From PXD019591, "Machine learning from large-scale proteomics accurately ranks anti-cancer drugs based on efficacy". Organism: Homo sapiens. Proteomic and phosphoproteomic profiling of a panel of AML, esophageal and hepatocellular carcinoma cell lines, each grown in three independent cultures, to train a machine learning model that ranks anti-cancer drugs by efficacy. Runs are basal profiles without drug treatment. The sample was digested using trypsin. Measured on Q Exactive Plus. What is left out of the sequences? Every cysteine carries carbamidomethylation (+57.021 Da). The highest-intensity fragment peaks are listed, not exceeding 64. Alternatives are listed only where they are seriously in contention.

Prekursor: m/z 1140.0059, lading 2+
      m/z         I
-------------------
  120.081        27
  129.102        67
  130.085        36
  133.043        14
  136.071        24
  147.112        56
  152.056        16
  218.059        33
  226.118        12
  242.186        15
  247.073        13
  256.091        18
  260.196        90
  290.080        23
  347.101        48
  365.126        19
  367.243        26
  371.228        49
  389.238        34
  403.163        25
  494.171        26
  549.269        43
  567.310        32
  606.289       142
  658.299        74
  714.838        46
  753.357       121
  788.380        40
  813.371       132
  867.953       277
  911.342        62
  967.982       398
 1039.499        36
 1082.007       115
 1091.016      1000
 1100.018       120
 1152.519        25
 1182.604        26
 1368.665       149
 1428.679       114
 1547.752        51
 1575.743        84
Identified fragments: y1 +K 147.112, y2 +L 260.196, y3 +E 389.238, y4 +C 549.269, y5 +G 606.289, y6 +F 753.357, y11 1368.665, y14^2+ +PLR 867.953, b2 +MD 247.073, b7 911.342, y1-H2O 129.102, y1-NH3 130.085, y2-H2O 242.186, y3-H2O 371.228, y16-H3PO4^2+ 967.982, b7-H3PO4 813.371, b10-H3PO4 1152.519, b11-H3PO4^2+ 658.299, b12-H3PO4 1428.679, b12-H3PO4^2+ 714.838, b13-H3PO4 1575.743, b13-H3PO4^2+ 788.380, precursor-H3PO4^2+ 1091.016, int. GC 218.059, int. PQ 226.118, int. CE 290.080, int. GCE 347.101, int. FGC 365.126, int. PLR 367.243, int. CEL 403.163, int. FGCE 494.171, imm. F 120.081, imm. C(cam) 133.043
Best candidate: MDMS[Phospho]PLRPQNYLFGCELK
Certainty: 99%
Other candidates: -
Modifications: phosphorylation on S4
Monoisotopic mass: 2277.9986 Da
Matched intensity: 88%
Protein: Nucleophosmin (NPM1, P06748)
Location: 7-24
Species: Homo sapiens